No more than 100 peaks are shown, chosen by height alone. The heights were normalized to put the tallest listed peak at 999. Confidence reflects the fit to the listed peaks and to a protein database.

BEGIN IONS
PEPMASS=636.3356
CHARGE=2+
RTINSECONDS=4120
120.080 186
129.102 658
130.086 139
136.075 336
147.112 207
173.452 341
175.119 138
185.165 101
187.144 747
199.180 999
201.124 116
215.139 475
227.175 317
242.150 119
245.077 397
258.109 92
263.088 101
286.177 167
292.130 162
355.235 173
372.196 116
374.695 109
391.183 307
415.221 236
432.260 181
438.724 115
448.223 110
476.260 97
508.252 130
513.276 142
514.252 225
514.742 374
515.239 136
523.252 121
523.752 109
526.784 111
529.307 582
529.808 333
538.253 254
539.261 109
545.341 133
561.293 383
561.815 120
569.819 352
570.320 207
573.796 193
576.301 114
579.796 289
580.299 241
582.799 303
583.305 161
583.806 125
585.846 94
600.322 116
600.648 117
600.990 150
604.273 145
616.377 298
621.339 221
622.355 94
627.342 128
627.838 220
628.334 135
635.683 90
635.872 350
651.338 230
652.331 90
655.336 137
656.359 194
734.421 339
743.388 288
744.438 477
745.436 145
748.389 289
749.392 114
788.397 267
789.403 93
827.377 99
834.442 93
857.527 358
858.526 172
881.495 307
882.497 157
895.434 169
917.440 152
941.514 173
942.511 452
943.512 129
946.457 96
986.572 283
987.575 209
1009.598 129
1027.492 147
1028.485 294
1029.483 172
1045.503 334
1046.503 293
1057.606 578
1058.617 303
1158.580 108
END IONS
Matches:
#1 IIQEHLFKED (0.99)
Modifications: none
Molecular formula: C58H90N14O18
Error: +0.7 ppm
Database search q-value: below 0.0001
Source protein: C_GCAxxG_C_C family probable redox protein (ABID13_000651, A0A3E2VIR0)
Location: 134-143
Order not shown by the fragments: none
Marked peaks: 120.08 F immonium; 199.18 a2+; 227.18 b2+; 245.08 y2-H2O+; 263.09 y2+; 355.24 b3+; 391.18 y3+; 508.25 int IQEH; 514.25 y8-H2O++; 514.74 y8-NH3++; 515.24 y8-NH3++ isotope; 523.25 y8++; 523.75 y8++ isotope; 538.25 y4+; 539.26 y4+ isotope; 569.82 b9++; 570.32 b9++ isotope; 579.80 y9++; 580.30 y9++ isotope; 621.34 b5+; 651.34 y5+; 734.42 b6+; 788.40 y6+; 789.40 y6+ isotope; 881.50 b7+; 882.50 b7+ isotope; 917.44 y7+; 1009.60 b8+; 1027.49 y8-H2O+; 1028.49 y8-NH3+; 1029.48 y8-NH3+ isotope; 1045.50 y8+; 1046.50 y8+ isotope; 1158.58 y9+
Likely co-fragmented peptide: TLAELQAIREK/2 at m/z 636.37, with 147.11 y1+; 215.14 b2+; 286.18 b3+; 415.22 b4+; 432.26 y3+; 545.34 y4+; 616.38 y5+; 656.36 b6+; 744.44 y6+; 857.53 y7+; 986.57 y8+; 1057.61 y9+

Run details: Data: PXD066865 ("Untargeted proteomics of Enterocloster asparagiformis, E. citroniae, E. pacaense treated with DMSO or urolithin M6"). Recorded for this sample: material: cell lysate; treatment: vehicle (DMSO); time: 4 h. Proteins were digested with trypsin. MS used: Orbitrap Fusion.